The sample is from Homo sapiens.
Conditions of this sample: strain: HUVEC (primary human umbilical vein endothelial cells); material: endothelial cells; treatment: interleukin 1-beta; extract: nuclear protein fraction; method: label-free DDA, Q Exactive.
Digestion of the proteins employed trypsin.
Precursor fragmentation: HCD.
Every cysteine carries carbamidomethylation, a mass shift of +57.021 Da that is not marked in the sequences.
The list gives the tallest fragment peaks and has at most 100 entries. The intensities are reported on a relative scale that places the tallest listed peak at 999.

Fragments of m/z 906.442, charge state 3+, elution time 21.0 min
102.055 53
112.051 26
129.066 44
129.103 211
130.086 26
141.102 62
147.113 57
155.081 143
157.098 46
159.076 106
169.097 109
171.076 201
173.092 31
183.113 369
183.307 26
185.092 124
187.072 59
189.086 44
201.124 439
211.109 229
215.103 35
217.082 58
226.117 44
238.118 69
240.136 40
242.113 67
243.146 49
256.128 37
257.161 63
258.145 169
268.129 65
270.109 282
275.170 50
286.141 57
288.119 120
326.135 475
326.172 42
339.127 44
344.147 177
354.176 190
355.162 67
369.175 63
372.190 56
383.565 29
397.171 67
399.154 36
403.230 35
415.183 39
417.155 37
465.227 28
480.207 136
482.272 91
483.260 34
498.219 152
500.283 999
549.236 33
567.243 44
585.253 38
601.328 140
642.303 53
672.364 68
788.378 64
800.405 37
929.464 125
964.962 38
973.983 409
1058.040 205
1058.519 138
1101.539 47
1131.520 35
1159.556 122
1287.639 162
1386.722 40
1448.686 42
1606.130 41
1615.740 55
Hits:
  EVDATSPAPSTSSTVKTEGAEATPGAQK (99%)
Calculated mass: 2716.3039 Da; Matched intensity: 79%; Bond coverage: 16 of 27; Protein's organism: Homo sapiens; Observed mass: 2716.304 Da
Annotation:
| m/z | ion |
|---|---|
| 102.055 | a_1 |
| 129.066 | internal-GA |
| 129.103 | y_1-H2O |
| 130.086 | y_1-NH3 |
| 141.102 | internal-PA-CO |
| 147.113 | y_1 |
| 155.081 | internal-PG |
| 157.098 | internal-SP-CO |
| 159.076 | internal-DA-CO |
| 169.097 | internal-PA |
| 171.076 | internal-TS-H2O |
| 173.092 | internal-AT |
| 185.092 | internal-SP |
| 187.072 | internal-DA |
| 189.086 | internal-TS |
| 201.124 | a_2 |
| 211.109 | b_2-H2O |
| 215.103 | internal-VD |
| 226.117 | internal-PGA |
| 238.118 | internal-SPA-H2O |
| 256.128 | internal-SPA |
| 257.161 | y_2-H2O |
| 258.145 | y_2-NH3 |
| 270.109 | internal-DAT-H2O |
| 275.170 | y_2 |
| 286.141 | internal-VDA |
| 288.119 | internal-DAT |
| 326.135 | b_3-H2O |
| 344.147 | b_3 |
| 354.176 | internal-PGAQ |
| 397.171 | b_4-H2O |
| 403.230 | y_4 |
| 415.183 | b_4 |
| 483.260 | y_5-NH3 |
| 498.219 | b_5-H2O |
| 500.283 | y_5 |
| 585.253 | b_6-H2O |
| 601.328 | y_6 |
| 672.364 | y_7 |
| 929.464 | y_10 |
| 973.983 | y_20^2+ |
| 1058.040 | y_22^2+ |
| 1058.519 | y_11 |
| 1101.539 | y_23^2+ |
| 1159.556 | y_12 |
| 1287.639 | y_13 |
| 1386.722 | y_14 |